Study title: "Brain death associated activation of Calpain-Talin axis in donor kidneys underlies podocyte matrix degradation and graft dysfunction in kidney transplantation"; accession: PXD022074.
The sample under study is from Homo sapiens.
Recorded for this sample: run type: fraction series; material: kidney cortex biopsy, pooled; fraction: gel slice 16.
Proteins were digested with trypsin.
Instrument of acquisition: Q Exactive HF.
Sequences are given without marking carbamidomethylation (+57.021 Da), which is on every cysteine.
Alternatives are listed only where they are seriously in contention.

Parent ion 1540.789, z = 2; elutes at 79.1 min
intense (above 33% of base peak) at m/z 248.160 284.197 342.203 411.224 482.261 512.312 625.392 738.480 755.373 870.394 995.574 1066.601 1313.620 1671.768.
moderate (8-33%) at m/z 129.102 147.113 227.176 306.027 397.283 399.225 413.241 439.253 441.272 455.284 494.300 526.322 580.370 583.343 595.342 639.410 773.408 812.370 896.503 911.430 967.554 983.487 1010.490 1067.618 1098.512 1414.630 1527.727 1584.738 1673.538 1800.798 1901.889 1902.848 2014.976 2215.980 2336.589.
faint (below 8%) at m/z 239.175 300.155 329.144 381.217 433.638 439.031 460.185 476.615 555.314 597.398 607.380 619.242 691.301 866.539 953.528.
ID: AVILDLLQEALTESGLTSQDIDCIAYTK, secure
Theoretical neutral mass: 3079.5635 Da
Share of listed intensity explained: 77%
Bonds covered: 24 of 27
Protein: tRNA N6-adenosine threonylcarbamoyltransferase (OSGEP, Q9NPF4)
Location: 51-78
Protein's organism: Homo sapiens
Order not fixed by the main ion series: A1-I3, S18-Q19
Annotation:
129.102 → y(1)-H2O
147.113 → y(1)
227.176 → int. IL
248.160 → y(2)
284.197 → b(3)
329.144 → int. QEA
342.203 → int. ILD
397.283 → b(4)
411.224 → y(3)
441.272 → int. VILD
455.284 → int. ILDL
460.185 → int. DCIA
482.261 → y(4)
494.300 → b(5)-H2O
512.312 → b(5)
595.342 → y(5)
597.398 → a(6)
607.380 → b(6)-H2O
625.392 → b(6)
738.480 → b(7)
755.373 → y(6)
866.539 → b(8)
870.394 → y(7)
983.487 → y(8)
995.574 → b(9)
1066.601 → b(10)
1098.512 → y(9)
1313.620 → y(11)
1414.630 → y(12)
1527.727 → y(13)
1584.738 → y(14)
1671.768 → y(15)
1800.798 → y(16)
1901.889 → y(17)
2014.976 → y(18)